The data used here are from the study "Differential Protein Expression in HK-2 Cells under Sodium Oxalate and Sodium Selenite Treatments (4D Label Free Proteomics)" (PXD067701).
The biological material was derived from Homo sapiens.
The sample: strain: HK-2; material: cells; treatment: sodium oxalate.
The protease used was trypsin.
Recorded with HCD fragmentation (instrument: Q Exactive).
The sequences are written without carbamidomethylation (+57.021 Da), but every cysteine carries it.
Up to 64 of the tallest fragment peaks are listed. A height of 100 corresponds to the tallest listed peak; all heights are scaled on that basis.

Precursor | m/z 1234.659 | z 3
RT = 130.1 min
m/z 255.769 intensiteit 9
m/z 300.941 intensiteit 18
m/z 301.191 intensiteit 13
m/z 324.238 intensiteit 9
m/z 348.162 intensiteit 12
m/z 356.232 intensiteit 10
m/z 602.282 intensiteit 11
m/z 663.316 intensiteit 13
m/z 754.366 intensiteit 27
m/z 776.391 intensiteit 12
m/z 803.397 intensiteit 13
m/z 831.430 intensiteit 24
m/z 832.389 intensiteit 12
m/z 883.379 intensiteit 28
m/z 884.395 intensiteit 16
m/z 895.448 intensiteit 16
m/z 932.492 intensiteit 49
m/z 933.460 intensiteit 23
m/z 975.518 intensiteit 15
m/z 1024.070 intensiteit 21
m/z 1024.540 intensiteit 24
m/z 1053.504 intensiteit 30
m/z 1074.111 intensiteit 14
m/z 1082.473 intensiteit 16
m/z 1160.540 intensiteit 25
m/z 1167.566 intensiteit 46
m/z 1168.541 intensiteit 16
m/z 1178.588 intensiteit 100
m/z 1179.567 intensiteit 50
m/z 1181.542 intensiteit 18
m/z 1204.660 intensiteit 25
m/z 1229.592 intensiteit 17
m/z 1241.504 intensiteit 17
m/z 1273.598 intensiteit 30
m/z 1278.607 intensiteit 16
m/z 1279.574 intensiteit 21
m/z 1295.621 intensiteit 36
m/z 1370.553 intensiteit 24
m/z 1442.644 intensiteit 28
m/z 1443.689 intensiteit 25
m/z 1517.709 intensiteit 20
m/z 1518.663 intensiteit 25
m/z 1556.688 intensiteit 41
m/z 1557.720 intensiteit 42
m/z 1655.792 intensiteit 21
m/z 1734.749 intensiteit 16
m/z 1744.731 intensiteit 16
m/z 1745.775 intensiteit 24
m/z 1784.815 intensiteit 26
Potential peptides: {"LNKPFLFDTKPLIVQYEVNFQNGIECGGAYVK": "90%"}
PTMs: only the fixed ones
Calculated mass: 3700.8963 Da
Bonds covered: 10 of 31
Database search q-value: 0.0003
Source protein: Calnexin (CANX, P27824)
Organism: Homo sapiens
Measured neutral mass: 3700.955 Da
Order taken from the database: L1-K3, P4-D8, T9-K10, P11-Y16, N19-F20, G23-E25, C26-K32
What each peak is:
b3+ 356.232
y7+ 754.366
y16-NH3++ 884.395
b8+ 975.518
b17++ 1024.070
y10+ 1053.504
y11+ 1167.566
b10+ 1204.660
y12+ 1295.621
y14+ 1556.688
y15+ 1655.792
y16+ 1784.815